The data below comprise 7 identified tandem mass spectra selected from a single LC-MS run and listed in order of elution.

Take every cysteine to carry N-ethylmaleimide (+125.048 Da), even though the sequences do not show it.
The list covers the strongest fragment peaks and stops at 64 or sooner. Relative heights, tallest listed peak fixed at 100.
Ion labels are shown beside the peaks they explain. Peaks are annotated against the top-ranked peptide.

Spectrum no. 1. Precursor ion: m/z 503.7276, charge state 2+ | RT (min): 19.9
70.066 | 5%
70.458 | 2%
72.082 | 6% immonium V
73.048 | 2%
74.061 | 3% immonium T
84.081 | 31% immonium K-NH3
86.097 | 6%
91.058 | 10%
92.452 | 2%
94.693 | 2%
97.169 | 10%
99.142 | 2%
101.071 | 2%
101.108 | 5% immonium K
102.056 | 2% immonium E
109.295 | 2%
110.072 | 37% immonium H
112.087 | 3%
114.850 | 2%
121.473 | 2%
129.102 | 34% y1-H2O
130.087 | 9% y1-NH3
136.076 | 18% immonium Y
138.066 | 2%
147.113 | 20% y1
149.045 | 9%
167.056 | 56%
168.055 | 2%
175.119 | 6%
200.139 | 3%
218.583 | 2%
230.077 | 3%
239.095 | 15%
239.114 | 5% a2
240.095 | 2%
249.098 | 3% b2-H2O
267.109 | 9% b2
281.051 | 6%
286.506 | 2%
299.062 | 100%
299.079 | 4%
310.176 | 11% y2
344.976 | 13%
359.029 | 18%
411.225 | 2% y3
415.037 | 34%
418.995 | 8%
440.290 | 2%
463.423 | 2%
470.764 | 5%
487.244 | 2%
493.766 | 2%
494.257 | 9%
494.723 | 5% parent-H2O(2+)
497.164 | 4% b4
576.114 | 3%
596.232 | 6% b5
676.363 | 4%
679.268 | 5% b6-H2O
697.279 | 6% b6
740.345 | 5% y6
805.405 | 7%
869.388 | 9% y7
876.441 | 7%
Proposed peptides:
1. HEDDVTYK, 99%
Calculated monoisotopic mass: 1005.4403 Da; Protein match: Nuclear pore complex protein Nup154 (Nup154, Q9V463)

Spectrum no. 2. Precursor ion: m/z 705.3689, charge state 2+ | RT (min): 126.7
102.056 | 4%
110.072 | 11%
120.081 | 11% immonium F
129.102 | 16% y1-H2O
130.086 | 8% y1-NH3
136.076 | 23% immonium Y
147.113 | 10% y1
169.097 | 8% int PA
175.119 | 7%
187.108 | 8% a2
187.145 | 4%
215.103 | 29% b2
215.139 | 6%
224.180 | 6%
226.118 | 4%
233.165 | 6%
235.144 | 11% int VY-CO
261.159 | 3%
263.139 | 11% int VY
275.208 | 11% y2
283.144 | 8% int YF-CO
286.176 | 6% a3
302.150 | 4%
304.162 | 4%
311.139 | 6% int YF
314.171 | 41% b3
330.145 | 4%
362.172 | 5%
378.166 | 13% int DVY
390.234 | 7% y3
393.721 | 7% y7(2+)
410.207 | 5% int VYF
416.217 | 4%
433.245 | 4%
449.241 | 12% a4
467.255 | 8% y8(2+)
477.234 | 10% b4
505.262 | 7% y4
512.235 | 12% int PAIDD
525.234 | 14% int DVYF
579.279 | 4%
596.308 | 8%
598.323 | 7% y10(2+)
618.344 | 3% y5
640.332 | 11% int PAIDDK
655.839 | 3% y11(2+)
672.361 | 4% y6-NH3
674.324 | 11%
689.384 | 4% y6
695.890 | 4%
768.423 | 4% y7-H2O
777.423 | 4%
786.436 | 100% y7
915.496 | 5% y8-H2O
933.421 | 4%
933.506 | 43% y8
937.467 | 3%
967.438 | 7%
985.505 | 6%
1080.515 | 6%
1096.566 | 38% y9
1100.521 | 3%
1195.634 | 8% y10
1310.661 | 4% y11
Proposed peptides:
1. VDVYFPAIDDKK, 99%
Calculated monoisotopic mass: 1408.7238 Da; Protein match: Glucosidase II subunit alpha (GCS2alpha, Q7KMM4)

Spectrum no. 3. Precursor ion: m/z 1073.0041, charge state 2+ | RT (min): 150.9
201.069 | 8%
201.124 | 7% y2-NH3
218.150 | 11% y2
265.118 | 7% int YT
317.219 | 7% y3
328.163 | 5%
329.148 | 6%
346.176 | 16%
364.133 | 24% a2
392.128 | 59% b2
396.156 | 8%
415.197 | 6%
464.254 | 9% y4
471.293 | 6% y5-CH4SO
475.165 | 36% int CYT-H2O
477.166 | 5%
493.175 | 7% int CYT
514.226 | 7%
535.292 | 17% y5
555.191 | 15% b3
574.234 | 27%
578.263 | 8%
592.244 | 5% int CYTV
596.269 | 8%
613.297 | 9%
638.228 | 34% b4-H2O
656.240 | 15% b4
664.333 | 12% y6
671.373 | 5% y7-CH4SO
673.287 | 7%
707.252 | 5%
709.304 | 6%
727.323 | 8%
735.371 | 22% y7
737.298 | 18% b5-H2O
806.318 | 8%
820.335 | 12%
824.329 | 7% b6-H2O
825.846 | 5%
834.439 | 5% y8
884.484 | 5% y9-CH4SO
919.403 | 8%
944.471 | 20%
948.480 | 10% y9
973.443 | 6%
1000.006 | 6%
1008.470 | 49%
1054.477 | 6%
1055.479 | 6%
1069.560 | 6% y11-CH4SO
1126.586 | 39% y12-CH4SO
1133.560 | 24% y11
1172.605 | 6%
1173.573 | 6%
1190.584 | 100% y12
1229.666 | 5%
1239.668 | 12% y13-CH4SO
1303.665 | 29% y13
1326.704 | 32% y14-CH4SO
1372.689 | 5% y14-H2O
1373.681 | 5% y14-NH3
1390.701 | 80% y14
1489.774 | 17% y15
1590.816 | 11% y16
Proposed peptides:
1. YCYTVSIGGQNVAEAM[Oxidation]VAK, 99%
Calculated monoisotopic mass: 2143.9918 Da; Protein match: Staphylococcal nuclease domain-containing protein 1 (Tudor-SN, Q9W0S7)

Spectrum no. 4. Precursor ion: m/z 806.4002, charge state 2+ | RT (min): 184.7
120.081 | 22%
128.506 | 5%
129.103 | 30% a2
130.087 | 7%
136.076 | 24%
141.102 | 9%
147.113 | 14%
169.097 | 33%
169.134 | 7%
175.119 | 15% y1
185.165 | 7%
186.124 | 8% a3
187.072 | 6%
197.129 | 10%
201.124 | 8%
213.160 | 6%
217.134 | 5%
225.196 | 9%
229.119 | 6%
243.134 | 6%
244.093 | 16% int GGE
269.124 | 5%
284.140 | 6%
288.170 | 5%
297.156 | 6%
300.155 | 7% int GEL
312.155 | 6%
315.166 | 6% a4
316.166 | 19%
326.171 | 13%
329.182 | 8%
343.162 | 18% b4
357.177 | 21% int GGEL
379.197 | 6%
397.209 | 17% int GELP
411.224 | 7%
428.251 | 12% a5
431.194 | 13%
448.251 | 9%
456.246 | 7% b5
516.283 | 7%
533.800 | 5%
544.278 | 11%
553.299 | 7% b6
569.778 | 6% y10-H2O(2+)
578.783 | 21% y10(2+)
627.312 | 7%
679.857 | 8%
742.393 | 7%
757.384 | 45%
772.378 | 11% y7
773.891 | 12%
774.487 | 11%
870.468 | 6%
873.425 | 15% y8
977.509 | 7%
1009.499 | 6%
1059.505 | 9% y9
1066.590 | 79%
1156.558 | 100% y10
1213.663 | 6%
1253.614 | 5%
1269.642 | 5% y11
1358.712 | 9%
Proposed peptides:
1. VGGELPWTACGLAGR, 90%
Calculated monoisotopic mass: 1610.7875 Da; Protein match: RE39339p (Pdpr, Q8MQN6)

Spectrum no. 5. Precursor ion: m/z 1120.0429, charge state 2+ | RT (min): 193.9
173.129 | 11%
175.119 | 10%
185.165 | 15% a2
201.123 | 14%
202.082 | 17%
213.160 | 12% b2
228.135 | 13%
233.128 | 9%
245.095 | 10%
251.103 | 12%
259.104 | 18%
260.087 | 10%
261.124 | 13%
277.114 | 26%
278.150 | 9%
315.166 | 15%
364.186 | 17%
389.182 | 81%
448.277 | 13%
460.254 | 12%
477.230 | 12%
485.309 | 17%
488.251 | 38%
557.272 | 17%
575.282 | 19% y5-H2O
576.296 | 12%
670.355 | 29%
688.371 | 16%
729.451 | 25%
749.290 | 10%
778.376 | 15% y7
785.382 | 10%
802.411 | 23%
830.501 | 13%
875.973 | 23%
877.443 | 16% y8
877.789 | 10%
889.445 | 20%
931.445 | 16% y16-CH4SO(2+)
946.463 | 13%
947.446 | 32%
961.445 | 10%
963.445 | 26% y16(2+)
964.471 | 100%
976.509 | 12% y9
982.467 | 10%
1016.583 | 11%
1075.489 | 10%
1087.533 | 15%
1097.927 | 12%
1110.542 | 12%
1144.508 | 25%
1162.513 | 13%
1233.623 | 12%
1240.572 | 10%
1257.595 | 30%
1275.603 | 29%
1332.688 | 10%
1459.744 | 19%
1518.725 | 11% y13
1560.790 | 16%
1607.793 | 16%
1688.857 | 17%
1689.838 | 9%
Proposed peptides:
1. LVTPM[Oxidation]YSCNIVVNAEM[Oxidation]LGK, 90%
Calculated monoisotopic mass: 2238.0734 Da

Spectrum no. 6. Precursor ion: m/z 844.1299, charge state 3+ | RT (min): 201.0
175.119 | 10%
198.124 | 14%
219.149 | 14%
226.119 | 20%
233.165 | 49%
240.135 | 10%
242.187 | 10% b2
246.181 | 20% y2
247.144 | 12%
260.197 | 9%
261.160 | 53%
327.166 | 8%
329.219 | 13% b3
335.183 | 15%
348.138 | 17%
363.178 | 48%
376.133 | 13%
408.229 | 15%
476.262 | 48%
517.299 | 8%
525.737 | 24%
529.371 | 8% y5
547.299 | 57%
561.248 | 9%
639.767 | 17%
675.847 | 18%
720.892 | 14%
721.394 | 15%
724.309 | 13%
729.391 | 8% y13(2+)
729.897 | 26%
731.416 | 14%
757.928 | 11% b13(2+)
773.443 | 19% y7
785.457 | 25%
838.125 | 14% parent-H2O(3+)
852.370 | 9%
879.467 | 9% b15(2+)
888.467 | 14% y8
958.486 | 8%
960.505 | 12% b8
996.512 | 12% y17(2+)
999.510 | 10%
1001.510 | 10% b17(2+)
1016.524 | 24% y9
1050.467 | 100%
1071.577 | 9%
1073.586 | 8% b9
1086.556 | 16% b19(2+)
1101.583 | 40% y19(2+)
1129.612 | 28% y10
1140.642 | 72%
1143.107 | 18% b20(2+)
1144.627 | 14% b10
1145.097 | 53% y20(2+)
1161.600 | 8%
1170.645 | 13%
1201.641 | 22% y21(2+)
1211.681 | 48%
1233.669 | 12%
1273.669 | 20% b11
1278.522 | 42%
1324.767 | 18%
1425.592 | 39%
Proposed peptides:
1. KLSPIYEELAEKLQDEDVAIVK, 99%
Calculated monoisotopic mass: 2529.3578 Da; Protein match: Protein disulfide-isomerase (ERp60, Q3YMU0)

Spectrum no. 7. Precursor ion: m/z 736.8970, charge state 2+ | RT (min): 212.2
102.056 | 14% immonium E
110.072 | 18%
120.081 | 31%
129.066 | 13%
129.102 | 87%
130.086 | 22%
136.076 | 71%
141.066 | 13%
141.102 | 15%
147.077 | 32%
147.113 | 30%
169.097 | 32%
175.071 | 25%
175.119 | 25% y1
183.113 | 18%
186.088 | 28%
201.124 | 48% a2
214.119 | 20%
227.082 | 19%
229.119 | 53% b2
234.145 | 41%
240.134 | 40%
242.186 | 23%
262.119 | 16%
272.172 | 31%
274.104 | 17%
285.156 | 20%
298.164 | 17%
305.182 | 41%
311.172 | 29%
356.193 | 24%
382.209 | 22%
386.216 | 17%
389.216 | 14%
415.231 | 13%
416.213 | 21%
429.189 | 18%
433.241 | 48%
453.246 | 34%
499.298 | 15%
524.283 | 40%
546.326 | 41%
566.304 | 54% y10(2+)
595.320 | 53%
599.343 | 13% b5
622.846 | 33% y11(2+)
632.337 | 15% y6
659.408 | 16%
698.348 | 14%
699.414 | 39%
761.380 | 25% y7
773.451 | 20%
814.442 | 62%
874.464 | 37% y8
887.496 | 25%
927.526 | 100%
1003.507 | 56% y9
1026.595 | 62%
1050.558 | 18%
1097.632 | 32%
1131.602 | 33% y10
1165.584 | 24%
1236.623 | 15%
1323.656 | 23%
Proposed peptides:
1. DIIKELEEIAGSR, 90%
Calculated monoisotopic mass: 1471.7882 Da

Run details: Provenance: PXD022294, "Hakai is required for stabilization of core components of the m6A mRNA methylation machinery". The analysed material came from Drosophila melanogaster. enzyme=trypsin. Spectra from Q Exactive Plus, fragmentation method HCD.